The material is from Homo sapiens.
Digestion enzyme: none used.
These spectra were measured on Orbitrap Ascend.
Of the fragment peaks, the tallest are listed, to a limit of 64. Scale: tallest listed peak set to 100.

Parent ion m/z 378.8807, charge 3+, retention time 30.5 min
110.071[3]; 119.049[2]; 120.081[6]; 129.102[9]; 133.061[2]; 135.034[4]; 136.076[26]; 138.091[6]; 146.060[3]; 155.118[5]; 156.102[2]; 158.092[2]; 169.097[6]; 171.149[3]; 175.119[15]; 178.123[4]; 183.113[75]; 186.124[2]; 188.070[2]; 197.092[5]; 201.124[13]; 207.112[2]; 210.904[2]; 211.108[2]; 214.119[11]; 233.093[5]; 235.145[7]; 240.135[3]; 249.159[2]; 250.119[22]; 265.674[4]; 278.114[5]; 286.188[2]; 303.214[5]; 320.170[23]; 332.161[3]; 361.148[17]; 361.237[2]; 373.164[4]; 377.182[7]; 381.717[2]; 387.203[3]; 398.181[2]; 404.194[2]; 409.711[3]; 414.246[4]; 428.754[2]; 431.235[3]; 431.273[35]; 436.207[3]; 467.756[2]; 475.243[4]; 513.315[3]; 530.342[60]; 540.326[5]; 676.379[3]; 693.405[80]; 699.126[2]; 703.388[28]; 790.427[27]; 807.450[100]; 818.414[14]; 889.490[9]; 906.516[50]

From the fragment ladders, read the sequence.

Precursor record: m/z 378.8807 | charge 3+ | neutral mass 1133.620 Da.

From a start of water plus a proton (19.018), the y ions read from the C-terminal end:
y1 175.119: +156.101 = R
y2 303.214: +128.095 = K
y3 431.273: +128.059 = Q
y4 530.342: +99.069 = V
y5 693.405: +163.063 = Y
y6 807.450: +114.045 = N
y7 906.516: +99.066 = V
Between the last y ion and the whole peptide (MH+): 228.11 = tentatively D + L/I, or E + V, or M + P, order unknown

From these steps alone: [228.11 Da]VNYVQKR.

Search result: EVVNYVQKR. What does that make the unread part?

228.11 Da is EV, whose residues add up to 228.111.
Its calculated mass is 1133.619 Da, and the precursor gives 1133.620.

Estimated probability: 0.99
Assigned peaks:
y1+ 175.119
y2+ 303.214
y3+ 431.273
y4+ 530.342
y4++ 265.674
y5+ 693.405
y6+ 807.450
y7+ 906.516
y1-NH3+ 158.092
y2-NH3+ 286.188
y3-NH3+ 414.246
y4-NH3+ 513.315
y5-NH3+ 676.379
y6-NH3+ 790.427
y7-NH3+ 889.490
b2-H2O+ 211.108
a2+ 201.124
internal VN-CO 186.124
internal VN 214.119
internal NY-CO 250.119
internal NY 278.114
internal VNY 377.182
Y immonium 136.076